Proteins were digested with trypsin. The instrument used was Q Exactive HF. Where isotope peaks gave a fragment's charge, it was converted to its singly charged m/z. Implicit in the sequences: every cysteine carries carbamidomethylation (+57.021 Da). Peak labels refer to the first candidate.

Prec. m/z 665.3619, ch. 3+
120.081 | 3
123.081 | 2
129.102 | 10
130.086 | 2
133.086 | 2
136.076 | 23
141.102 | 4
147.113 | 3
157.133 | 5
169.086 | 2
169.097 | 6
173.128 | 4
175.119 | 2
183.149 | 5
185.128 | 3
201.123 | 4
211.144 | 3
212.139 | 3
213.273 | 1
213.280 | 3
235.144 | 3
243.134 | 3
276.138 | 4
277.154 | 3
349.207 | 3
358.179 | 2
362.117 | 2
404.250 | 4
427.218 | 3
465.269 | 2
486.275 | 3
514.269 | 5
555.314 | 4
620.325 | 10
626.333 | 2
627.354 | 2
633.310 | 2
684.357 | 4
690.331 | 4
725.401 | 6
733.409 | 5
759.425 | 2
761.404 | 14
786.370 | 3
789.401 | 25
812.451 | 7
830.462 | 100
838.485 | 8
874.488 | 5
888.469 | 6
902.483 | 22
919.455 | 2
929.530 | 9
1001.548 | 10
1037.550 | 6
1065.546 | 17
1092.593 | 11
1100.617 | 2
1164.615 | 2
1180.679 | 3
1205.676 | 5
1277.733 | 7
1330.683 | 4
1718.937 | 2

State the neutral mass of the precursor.
1993.064 Da, which is the difference m/z − 1.00728 multiplied by 3.

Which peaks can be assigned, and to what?
- 830.46: y7
- 789.40: b7
- 136.08: imm Y
- 902.48: b8
- 1065.55: b9
- 761.40: a7
- 1092.59: y9
- 1001.55: b9-CH4SO
- 129.10: y1-H2O
- 620.33: y5
- 929.53: y8
- 838.49: b8-CH4SO
- 812.45: y7-H2O
- 725.40: b7-CH4SO
- 1037.55: a9
- 1205.68: y10
- 733.41: y6
- 183.15: int. PL-CO
- 514.27: int. PLM[Oxidation]GV
- 874.49: a8
- 555.31: int. PLTDK
- 690.33: b6
- 684.36: int. PLTDKE
- 404.25: y3
- 276.14: b2
- 211.14: int. PL
- 147.11: y1
- 212.14: b2-CH4SO
- 486.28: b4
- 277.15: int. IY
- 427.22: int. PLTD
- 1164.62: b10
- 627.35: int. PLM[Oxidation]GVI
- 465.27: y8²⁺
- 1100.62: b10-CH4SO
- 633.31: b5
- 358.18: int. PLM[Oxidation]
- 626.33: b6-CH4SO
- 130.09: y1-NH3

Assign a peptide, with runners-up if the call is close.
1. M[Oxidation]KPLM[Oxidation]GVIYVPLTDKEK (0.99)

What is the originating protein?
Protein-L-isoaspartate(D-aspartate) O-methyltransferase (PCMT1, P22061), residues 205 to 221.

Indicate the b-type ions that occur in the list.
b2, b4, b5, b6, b7, b8, b9 and b10.